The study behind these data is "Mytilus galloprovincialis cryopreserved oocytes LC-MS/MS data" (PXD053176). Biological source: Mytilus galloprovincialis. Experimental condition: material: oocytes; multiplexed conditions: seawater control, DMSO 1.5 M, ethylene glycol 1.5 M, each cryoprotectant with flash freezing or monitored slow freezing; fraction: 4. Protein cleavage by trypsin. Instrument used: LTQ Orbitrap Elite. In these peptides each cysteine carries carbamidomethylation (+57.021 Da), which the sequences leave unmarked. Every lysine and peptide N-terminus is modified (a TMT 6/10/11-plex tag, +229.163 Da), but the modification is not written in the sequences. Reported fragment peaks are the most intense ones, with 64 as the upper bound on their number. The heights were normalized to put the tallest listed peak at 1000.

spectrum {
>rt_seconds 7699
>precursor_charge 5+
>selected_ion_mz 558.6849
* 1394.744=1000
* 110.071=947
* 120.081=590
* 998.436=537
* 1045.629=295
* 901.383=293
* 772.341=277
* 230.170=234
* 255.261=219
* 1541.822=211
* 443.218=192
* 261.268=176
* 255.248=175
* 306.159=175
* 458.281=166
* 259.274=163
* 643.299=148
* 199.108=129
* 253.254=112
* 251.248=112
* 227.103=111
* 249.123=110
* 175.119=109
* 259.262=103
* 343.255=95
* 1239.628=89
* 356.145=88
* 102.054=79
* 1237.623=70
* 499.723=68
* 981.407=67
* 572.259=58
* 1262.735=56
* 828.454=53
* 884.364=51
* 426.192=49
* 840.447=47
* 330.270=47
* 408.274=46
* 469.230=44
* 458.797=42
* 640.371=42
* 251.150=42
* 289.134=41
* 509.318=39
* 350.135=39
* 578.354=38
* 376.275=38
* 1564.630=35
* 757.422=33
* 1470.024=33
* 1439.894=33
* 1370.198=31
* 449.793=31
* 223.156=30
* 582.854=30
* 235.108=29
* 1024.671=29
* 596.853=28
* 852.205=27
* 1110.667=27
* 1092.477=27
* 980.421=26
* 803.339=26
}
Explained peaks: y(1) at 175.119, y(2) at 306.159, y(3) at 443.218, y(4) at 572.259, y(5) at 643.299, y(6) at 772.341, y(7) at 901.383, y(8) at 998.436, y(8)++ at 499.723, b(1) at 343.255, b(2) at 458.281, b(3)++ at 408.274, b(4)++ at 458.797, b(5) at 1045.629, b(6)++ at 596.853, b(7)++ at 640.371, b(8) at 1394.744, b(9) at 1541.822, y(2)-NH3 at 289.134, y(3)-NH3 at 426.192, y(7)-NH3 at 884.364, y(8)-H2O at 980.421, y(8)-NH3 at 981.407, b(4)-H2O++ at 449.793, int PE-CO at 199.108, int LH-CO at 223.156, int PE at 227.103, int FS at 235.108, int LH at 251.150, int FSD at 350.135, int PEE at 356.145, imm(E) at 102.054, imm(H) at 110.071, imm(F) at 120.081, cleaved tag at 230.170
Likeliest peptide: LDKTEFSDFLHPEEAEHMR 99%
Modifications: only the fixed ones | Molecular formula: C118[13C]8H191N29[15N]2O38S | Theoretical neutral mass: 2788.3896 Da | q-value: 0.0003 | Protein: Reticulocalbin-3 (MGAL_10B092212B, A0A8B6GTW9) | Residues: 203-221 | Protein's organism: Mytilus galloprovincialis | Measured neutral mass: 2788.388 Da